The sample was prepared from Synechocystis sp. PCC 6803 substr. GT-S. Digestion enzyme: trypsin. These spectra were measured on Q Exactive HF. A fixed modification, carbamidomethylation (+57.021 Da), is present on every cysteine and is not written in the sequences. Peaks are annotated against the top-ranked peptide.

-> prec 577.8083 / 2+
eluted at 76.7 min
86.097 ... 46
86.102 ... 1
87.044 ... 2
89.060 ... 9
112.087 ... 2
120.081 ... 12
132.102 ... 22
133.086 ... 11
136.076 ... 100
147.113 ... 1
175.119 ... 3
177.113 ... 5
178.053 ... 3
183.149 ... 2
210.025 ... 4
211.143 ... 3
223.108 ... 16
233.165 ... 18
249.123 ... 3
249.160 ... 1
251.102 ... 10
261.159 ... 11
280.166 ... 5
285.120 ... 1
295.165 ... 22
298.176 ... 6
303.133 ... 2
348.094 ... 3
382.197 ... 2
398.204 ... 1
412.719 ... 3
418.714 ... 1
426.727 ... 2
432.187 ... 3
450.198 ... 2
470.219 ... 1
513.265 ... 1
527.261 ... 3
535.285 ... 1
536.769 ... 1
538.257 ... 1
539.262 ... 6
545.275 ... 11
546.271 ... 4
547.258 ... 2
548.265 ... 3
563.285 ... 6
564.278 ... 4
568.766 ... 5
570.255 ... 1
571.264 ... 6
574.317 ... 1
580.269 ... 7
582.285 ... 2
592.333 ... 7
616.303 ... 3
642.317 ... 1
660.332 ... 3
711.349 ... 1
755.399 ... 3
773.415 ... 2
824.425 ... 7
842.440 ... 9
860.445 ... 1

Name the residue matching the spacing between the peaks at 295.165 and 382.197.
The gap comes to 87.032. The residue that fits is serine (S), residue mass 87.032.

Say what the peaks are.
132.102 -> y1, 295.165 -> y2, 382.197 -> y3, 592.333 -> y5, 261.159 -> b2, 563.285 -> b6, 660.332 -> b7, 773.415 -> b8, 860.445 -> b9, 574.317 -> y5-18, 545.275 -> b6-18, 642.317 -> b7-18, 842.440 -> b9-18, 233.165 -> a2, 535.285 -> a6, 183.149 -> internal PL-28, 211.143 -> internal PL, 223.108 -> internal SY-28, 249.123 -> internal FT, 251.102 -> internal SY, 280.166 -> internal SPL-18, 298.176 -> internal SPL, 86.097 -> immonium L/I, 120.081 -> immonium F, 136.076 -> immonium Y

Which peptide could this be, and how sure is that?
#1 IFTGGSPLSYL (0.99)

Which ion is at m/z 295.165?
It is y2 at m/z 295.165: the last 2 residues (YL), charge 1+.